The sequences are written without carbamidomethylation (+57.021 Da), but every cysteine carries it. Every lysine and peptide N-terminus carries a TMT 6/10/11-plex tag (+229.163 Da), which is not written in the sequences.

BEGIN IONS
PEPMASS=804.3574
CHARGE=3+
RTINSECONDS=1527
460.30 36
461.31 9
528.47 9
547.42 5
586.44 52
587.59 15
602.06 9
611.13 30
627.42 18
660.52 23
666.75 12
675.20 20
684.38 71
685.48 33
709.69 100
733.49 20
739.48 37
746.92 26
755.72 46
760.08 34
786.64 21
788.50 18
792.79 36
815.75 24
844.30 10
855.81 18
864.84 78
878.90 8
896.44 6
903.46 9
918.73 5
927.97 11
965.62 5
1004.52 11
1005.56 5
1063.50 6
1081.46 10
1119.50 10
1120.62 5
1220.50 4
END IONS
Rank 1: SETIQDTDTQS[Phospho]LVGS[Phospho]PSTR (good)
Elemental formula: C89[13C]4H158N25[15N]O44P2; Error: -0.1 ppm; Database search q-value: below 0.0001; Source protein: Rho guanine nucleotide exchange factor 12 (ARHGEF12, Q9NZN5); Residues: 327-345; Species: Homo sapiens
Peak labels:
460.30  y4
461.31  y4 M+1
586.44  y6-98
587.59  y6-98 M+1
602.06  b9-18^2+
611.13  b9^2+
627.42  y5
660.52  b4
675.20  b10^2+
684.38  y6
685.48  y6 M+1
709.69  b11-98^2+
788.50  b5
815.75  b13-98^2+
844.30  b14-98^2+
864.84  b13^2+
896.44  y8
903.46  b6
965.62  y9-98
1004.52  b7
1005.56  b7 M+1
1063.50  y9
1220.50  b9

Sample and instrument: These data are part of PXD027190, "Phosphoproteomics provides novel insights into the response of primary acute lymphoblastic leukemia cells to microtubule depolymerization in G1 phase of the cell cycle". Material from Homo sapiens was analysed. The proteins were cleaved with trypsin. Spectra from Orbitrap Fusion Lumos. MS2 resolution: low (0.5 m/z tolerance).